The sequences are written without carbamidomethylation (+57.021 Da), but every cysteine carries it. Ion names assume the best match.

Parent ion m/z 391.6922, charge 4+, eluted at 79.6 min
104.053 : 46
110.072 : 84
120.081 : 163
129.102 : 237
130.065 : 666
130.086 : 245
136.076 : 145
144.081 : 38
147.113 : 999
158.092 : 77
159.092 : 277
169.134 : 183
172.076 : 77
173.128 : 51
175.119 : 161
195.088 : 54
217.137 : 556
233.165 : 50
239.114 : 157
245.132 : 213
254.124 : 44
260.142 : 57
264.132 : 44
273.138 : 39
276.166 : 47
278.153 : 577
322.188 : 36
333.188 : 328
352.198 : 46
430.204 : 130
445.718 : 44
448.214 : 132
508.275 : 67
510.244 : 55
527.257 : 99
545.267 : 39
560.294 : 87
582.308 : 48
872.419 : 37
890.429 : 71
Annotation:
- 175.119: y1 +R
- 276.166: y2 +T
- 333.188: y3 +G
- 448.214: y4 +D
- 545.267: y5 +P
- 273.138: y5^2
- 239.114: b2 +TH
- 352.198: b3 +I
- 560.294: b5 +AH
- 510.244: b8^2 +WWS
- 430.204: b11^3 +PDG
- 158.092: y1-NH3
- 527.257: y5-H2O
- 264.132: y5-H2O^2
- 322.188: internal HIA
- 110.072: Imm-H
- 159.092: Imm-W
ID: THIAHWWSPDGTR
Confidence: 99%
Modified residues: none
Formula: C71H98N22O19
Error: +1.2 ppm
Matched intensity: 28%
Bonds covered: 8 of 12
From protein: A-type potassium channel modulatory protein DPP6 (DPP6, P42658)
Species: Homo sapiens
Residues the ladder does not order: T1-H2, A4-H5, W6-S8

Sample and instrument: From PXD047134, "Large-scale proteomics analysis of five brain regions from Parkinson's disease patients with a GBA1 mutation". In terms of species, the sample is from Homo sapiens. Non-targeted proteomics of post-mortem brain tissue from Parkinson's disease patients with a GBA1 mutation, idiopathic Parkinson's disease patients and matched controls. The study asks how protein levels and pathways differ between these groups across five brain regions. Sample details: material: brain tissue; clinical group: idiopathic Parkinson's disease. Digestion of the proteins employed trypsin. MS/MS on Q Exactive HF, fragmentation by HCD.